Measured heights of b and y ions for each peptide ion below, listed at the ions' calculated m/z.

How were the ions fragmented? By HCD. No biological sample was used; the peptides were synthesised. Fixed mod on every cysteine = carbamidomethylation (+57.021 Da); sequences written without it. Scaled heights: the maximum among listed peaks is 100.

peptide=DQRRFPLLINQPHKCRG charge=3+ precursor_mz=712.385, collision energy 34
• 244.093	11 [b2]
• 278.651	24 [b4(2+)]
• 377.693	38 [y6(2+)]
• 392.171	11 [y3]
• 457.254	16 [b7(2+)]
• 498.743	8 [y8(2+)]
• 513.796	22 [b8(2+)]
• 520.266	27 [y4]
• 555.285	8 [y9(2+)]
• 570.338	16 [b9(2+)]
• 627.359	16 [b10(2+)]
• 657.325	22 [y5]
• 668.369	73 [y11(2+)]
• 691.389	27 [b11(2+)]
• 703.363	11 [b5]
• 754.378	100 [y6]
• 808.444	11 [b13(2+)]
• 868.480	11 [y14(2+)]
• 882.436	14 [y7]
• 996.479	32 [y8]
• 1010.560	11 [y16(2+)]
• 1109.563	11 [y9]

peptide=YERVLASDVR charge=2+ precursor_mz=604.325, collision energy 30
• 175.119	6 [y1]
• 274.187	100 [y2]
• 293.113	1 [b2]
• 449.214	2 [b3]
• 458.272	4 [y8(2+)]
• 547.283	2 [y5]
• 660.367	2 [y6]
• 759.436	3 [y7]
• 934.463	64 [b8]
• 1033.531	2 [b9]

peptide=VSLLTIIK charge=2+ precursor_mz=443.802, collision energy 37
• 147.113	50 [y1]
• 187.108	38 [b2]
• 260.197	100 [y2]
• 300.192	3 [b3]
• 373.281	31 [y3]
• 474.329	42 [y4]
• 587.413	32 [y5]
• 700.497	16 [y6]
• 787.529	20 [y7]

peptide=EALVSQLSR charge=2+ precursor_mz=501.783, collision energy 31
• 175.119	3 [y1]
• 201.087	20 [b2]
• 262.151	6 [y2]
• 314.171	11 [b3]
• 345.201	1 [y6(2+)]
• 375.235	8 [y3]
• 503.294	11 [y4]
• 590.326	100 [y5]
• 689.394	40 [y6]
• 802.478	15 [y7]
• 873.515	1 [y8]

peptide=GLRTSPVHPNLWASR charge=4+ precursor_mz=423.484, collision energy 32
• 167.098	2 [y3(2+)]
• 175.119	25 [y1]
• 262.151	23 [y2]
• 306.677	4 [b6(2+)]
• 327.214	2 [b3]
• 333.188	100 [y3]
• 422.227	1 [y7(2+)]
• 424.741	24 [b8(2+)]
• 473.267	4 [b9(2+)]
• 515.294	6 [b5]
• 519.267	23 [y4]
• 530.288	65 [b10(2+)]
• 586.830	14 [b11(2+)]
• 588.817	1 [y10(2+)]
• 632.333	2 [y11(2+)]
• 711.415	36 [b7]
• 746.394	1 [y6]
• 843.447	6 [y7]
• 848.474	37 [b8]

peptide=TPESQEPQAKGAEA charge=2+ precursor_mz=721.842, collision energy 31
• 199.108	35 [b2]
• 219.098	7 [y2]
• 328.150	25 [b3]
• 347.156	4 [y4]
• 386.203	7 [y8(2+)]
• 415.182	14 [b4]
• 475.251	25 [y5]
• 543.241	19 [b5]
• 546.288	17 [y6]
• 577.278	13 [b11(2+)]
• 612.796	18 [b12(2+)]
• 671.318	53 [y13(2+)]
• 672.284	57 [b6]
• 677.318	18 [b13(2+)]
• 771.400	100 [y8]
• 900.442	20 [y9]
• 968.432	15 [b9]
• 1028.501	8 [y10]
• 1096.527	5 [b10]
• 1115.533	27 [y11]
• 1224.585	6 [b12]
• 1244.575	14 [y12]
• 1341.628	5 [y13]

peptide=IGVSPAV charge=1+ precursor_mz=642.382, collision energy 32
• 171.113	4 [b2]
• 189.123	7 [y2]
• 270.181	6 [b3]
• 286.176	100 [y3]
• 357.213	9 [b4]
• 373.208	32 [y4]
• 454.266	4 [b5]
• 525.303	5 [b6]